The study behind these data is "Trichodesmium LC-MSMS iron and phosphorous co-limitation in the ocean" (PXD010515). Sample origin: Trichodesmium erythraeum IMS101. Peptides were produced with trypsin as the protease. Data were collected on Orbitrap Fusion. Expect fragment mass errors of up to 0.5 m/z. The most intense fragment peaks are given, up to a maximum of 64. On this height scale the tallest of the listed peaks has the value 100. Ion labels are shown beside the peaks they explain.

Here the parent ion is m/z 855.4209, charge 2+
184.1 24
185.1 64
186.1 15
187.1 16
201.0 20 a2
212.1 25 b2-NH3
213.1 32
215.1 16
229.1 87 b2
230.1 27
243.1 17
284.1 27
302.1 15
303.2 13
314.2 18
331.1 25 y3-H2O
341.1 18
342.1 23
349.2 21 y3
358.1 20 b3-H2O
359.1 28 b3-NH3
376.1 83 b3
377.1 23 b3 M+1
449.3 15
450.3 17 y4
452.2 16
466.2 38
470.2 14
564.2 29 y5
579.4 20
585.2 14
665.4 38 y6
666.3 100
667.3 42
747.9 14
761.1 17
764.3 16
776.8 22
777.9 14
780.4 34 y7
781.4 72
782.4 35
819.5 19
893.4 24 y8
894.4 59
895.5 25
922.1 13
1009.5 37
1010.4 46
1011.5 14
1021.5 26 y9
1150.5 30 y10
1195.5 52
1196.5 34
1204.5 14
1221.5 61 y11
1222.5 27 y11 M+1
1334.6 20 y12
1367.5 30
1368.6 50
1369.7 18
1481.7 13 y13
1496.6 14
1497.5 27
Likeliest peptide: NNFLAEQLDTNTTTK - 99%
Mods: none | Calculated mass: 1708.8268 Da | Error: +0.3 ppm | Bond coverage: 11 of 14 | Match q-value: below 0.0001 | Protein match: Histidine--tRNA ligase (hisS, Q118Q2) | Residues: 213-227 | Precursor neutral mass: 1708.827 Da